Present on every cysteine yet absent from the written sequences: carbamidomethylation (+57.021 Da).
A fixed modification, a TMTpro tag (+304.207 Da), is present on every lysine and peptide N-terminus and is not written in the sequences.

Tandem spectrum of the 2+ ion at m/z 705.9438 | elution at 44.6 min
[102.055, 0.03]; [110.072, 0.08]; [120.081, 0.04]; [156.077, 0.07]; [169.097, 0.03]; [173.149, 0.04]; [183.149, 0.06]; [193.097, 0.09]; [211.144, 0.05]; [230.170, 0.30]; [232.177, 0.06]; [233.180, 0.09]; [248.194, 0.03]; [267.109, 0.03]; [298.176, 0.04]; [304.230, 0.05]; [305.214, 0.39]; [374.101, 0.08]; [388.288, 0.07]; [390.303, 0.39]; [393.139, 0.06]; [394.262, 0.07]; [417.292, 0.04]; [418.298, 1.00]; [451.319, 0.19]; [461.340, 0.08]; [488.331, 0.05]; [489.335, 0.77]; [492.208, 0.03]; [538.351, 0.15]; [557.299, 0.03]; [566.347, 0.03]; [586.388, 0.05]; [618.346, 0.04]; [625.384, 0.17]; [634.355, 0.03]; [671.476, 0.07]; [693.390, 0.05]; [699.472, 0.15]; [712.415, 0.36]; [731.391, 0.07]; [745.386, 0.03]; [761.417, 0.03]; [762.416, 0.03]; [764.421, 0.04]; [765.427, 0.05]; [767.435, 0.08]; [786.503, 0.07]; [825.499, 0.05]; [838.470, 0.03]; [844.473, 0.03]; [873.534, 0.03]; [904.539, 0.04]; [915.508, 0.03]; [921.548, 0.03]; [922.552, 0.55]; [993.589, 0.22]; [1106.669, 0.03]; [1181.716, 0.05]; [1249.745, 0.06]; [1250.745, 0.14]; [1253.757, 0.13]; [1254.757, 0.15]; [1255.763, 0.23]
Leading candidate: LAPISSSK
Estimated confidence: near certain
Modified residues: only the fixed ones
Elemental formula: C51[13C]14H113N11[15N]4O18
Theoretical neutral mass: 1409.8739 Da
Backbone bonds with an ion: 7 of 7
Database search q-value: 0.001
From protein: Protein arginine N-methyltransferase 5 (PRMT5, O14744)
Residues: 472-479
Species: Homo sapiens
Precursor neutral mass: 1409.873 Da
Residues whose order the peaks leave open: none
Fragment annotation:
[102.055, 0.03] (n/a); [110.072, 0.08] (n/a); [120.081, 0.04] (n/a); [156.077, 0.07] (n/a); [169.097, 0.03] (int AP); [173.149, 0.04] (n/a); [183.149, 0.06] (int PI-28); [193.097, 0.09] (n/a); [211.144, 0.05] (int PI); [230.170, 0.30] (n/a); [232.177, 0.06] (n/a); [233.180, 0.09] (n/a); [248.194, 0.03] (n/a); [267.109, 0.03] (n/a); [298.176, 0.04] (int PIS); [304.230, 0.05] (n/a); [305.214, 0.39] (whole tag); [374.101, 0.08] (n/a); [388.288, 0.07] (n/a); [390.303, 0.39] (a1); [393.139, 0.06] (n/a); [394.262, 0.07] (n/a); [417.292, 0.04] (n/a); [418.298, 1.00] (b1); [451.319, 0.19] (y1); [461.340, 0.08] (a2); [488.331, 0.05] (n/a); [489.335, 0.77] (b2); [492.208, 0.03] (n/a); [538.351, 0.15] (y2); [557.299, 0.03] (n/a); [566.347, 0.03] (n/a); [586.388, 0.05] (b3); [618.346, 0.04] (n/a); [625.384, 0.17] (y3); [634.355, 0.03] (n/a); [671.476, 0.07] (a4); [693.390, 0.05] (n/a); [699.472, 0.15] (b4); [712.415, 0.36] (y4); [731.391, 0.07] (n/a); [745.386, 0.03] (n/a); [761.417, 0.03] (n/a); [762.416, 0.03] (n/a); [764.421, 0.04] (n/a); [765.427, 0.05] (n/a); [767.435, 0.08] (n/a); [786.503, 0.07] (b5); [825.499, 0.05] (y5); [838.470, 0.03] (n/a); [844.473, 0.03] (n/a); [873.534, 0.03] (b6); [904.539, 0.04] (y6-18); [915.508, 0.03] (n/a); [921.548, 0.03] (n/a); [922.552, 0.55] (y6); [993.589, 0.22] (y7); [1106.669, 0.03] (n/a); [1181.716, 0.05] (n/a); [1249.745, 0.06] (n/a); [1250.745, 0.14] (n/a); [1253.757, 0.13] (n/a); [1254.757, 0.15] (n/a); [1255.763, 0.23] (n/a)

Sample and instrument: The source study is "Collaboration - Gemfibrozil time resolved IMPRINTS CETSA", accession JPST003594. Sample from Homo sapiens. Sample details: strain: PC3; fraction: 17. Enzymatic digestion was performed using trypsin. The instrument was Q Exactive, and the fragmentation method was HCD.